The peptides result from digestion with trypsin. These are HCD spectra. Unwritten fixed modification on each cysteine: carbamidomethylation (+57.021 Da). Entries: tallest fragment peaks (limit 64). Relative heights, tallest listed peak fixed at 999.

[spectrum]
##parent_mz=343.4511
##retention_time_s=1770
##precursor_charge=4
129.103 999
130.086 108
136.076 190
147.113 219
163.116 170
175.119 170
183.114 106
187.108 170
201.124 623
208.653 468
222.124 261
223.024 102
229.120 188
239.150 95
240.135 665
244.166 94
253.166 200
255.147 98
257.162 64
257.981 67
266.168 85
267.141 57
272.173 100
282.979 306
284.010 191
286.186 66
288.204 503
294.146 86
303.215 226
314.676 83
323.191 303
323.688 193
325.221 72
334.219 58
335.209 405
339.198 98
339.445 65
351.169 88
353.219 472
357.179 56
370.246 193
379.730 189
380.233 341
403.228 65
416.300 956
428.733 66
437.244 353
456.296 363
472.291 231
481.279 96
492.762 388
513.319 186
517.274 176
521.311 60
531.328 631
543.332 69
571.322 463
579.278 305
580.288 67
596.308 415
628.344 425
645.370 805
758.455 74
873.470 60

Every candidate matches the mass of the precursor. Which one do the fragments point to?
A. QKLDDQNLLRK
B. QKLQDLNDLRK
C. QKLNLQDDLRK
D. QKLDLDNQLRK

B = QKLQDLNDLRK. Matched ions (b and y): 6 for A, 13 for B, 8 for C and 6 for D.

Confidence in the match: high, 99%
Annotation:
ion	m/z
y1	147.113
y2	303.215
y3	416.300
y3 2+	208.653
y4	531.328
y4 2+	266.168
y5	645.370
y5 2+	323.191
y6	758.455
y6 2+	379.730
y7 2+	437.244
b2	257.162
b3	370.246
y1-H2O	129.103
y1-NH3	130.086
y2-NH3	286.186
y4-H2O	513.319
y5-NH3	628.344
y5-NH3 2+	314.676
y7-NH3 2+	428.733
y8-NH3 2+	492.762
b2-H2O	239.150
b2-NH3	240.135
b3-NH3	353.219
b4-NH3	481.279
b5-NH3	596.308
precursor-NH3 4+	339.198
int(DL-CO)	201.124
int(DL)	229.120
int(LQD)	357.179
precursor-NH3 4+ isotope	339.445